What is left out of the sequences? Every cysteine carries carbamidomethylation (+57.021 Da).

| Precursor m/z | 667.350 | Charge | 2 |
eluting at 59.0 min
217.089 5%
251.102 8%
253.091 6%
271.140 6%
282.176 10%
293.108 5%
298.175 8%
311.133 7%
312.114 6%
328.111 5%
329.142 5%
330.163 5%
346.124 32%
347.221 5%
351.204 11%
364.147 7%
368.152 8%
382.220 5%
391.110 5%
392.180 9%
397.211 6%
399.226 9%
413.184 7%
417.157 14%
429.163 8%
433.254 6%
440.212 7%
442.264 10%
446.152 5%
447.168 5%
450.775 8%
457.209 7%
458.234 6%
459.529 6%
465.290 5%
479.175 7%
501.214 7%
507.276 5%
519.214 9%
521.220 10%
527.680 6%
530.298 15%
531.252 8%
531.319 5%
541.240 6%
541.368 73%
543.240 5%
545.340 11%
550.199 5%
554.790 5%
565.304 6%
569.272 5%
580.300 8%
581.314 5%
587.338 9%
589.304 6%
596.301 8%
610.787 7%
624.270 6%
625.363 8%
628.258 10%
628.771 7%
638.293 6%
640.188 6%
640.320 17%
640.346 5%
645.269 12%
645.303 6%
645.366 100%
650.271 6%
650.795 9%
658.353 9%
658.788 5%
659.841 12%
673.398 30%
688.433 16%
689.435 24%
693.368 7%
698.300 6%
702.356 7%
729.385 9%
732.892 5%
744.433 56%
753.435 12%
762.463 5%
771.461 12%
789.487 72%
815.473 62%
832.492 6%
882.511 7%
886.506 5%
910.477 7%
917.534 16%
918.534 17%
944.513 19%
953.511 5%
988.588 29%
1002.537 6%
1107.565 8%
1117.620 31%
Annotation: 541.368 -> y5; 688.433 -> y6 +F; 789.487 -> y7 +T; 917.534 -> y8 +Q; 988.588 -> y9 +A; 1117.620 -> y10 +E; 346.124 -> b3 +SEE; 417.157 -> b4 +A; 771.461 -> y7-H2O; 328.111 -> b3-H2O; 628.258 -> b6-H2O; 658.353 -> precursor-H2O++; 311.133 -> internal-EAQ-H2O; 329.142 -> internal-EAQ; 918.534 -> y8 isotope
What it could be:
  SEEAQTFPALLK - near certain
Modifications: none
Molecular formula: C60H96N14O20
Calculated mass: 1332.6925 Da
Matched intensity: 29%
From protein: N-acetylglucosamine-6-sulfatase (gnsa, A0A8C9YVG6)
Position in protein: 118-129
Observed mass: 1332.685 Da
Stretches of unproven order: S1-E2, P8-K12

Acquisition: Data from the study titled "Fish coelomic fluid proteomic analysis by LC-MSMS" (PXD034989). Digestion of the proteins employed trypsin. These spectra were measured on timsTOF Pro.